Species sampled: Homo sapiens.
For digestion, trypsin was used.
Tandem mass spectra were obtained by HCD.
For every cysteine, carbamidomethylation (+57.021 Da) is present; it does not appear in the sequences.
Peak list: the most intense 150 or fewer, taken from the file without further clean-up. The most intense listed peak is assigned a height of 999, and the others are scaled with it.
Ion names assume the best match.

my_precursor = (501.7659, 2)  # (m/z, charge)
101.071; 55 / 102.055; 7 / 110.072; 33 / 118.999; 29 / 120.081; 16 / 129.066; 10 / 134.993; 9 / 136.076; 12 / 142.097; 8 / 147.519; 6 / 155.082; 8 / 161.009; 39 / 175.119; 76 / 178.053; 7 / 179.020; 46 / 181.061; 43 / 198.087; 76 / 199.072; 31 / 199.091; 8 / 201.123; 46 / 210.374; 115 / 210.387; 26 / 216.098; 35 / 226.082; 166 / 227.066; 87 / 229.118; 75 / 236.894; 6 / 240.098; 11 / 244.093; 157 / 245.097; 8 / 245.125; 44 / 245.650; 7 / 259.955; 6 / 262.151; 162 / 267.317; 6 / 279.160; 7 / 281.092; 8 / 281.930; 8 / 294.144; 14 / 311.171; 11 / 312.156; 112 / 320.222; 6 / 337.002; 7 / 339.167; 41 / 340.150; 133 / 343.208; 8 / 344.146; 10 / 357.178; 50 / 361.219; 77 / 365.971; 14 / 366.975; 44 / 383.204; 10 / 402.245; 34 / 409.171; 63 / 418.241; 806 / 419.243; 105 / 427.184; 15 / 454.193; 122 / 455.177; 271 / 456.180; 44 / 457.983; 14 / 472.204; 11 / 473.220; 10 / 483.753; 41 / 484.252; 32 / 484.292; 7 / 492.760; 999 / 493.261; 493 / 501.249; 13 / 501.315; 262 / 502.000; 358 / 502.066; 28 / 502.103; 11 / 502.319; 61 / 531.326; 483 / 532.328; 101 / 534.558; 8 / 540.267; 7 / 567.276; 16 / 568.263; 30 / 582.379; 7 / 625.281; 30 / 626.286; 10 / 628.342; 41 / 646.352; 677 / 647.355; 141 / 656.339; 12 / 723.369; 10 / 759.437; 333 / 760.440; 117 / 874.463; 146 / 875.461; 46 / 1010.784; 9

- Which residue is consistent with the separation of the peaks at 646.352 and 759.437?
  The match is leucine or isoleucine (L/I): gap 113.085, residue mass 113.084.

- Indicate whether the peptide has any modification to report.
  Modifications to report: none.

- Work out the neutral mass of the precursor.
  1001.517 Da = 2 × (m/z − 1.00728).

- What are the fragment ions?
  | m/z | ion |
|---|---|
| 101.07 | a1+ |
| 175.12 | y1+ |
| 201.12 | internal DI-CO |
| 216.10 | a2+ |
| 226.08 | b2-H2O+ |
| 227.07 | b2-NH3+ |
| 229.12 | internal DI |
| 244.09 | b2+ |
| 245.10 | b2+ isotope |
| 245.13 | y2-NH3+ |
| 262.15 | y2+ |
| 339.17 | b3-H2O+ |
| 340.15 | b3-NH3+ |
| 343.21 | y3-H2O+ |
| 344.15 | internal DID |
| 357.18 | b3+ |
| 361.22 | y3+ |
| 418.24 | y4+ |
| 419.24 | y4+ isotope |
| 454.19 | b4-H2O+ |
| 455.18 | b4-NH3+ |
| 456.18 | b4-NH3+ isotope |
| 472.20 | b4+ |
| 492.76 | p-H2O++ |
| 493.26 | p-H2O++ isotope |
| 531.33 | y5+ |
| 532.33 | y5+ isotope |
| 567.28 | b5-H2O+ |
| 568.26 | b5-NH3+ |
| 625.28 | b6-NH3+ |
| 626.29 | b6-NH3+ isotope |
| 628.34 | y6-H2O+ |
| 646.35 | y6+ |
| 647.36 | y6+ isotope |
| 723.37 | b7-H2O+ |
| 759.44 | y7+ |
| 760.44 | y7+ isotope |
| 874.46 | y8+ |
| 875.46 | y8+ isotope |

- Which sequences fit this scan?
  {"QDIDLGVSR": "99%"}

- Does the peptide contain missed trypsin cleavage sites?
  Count: 0.

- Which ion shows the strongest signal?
  m/z 492.760 is due to p-H2O++, that is, the whole peptide after loss of water.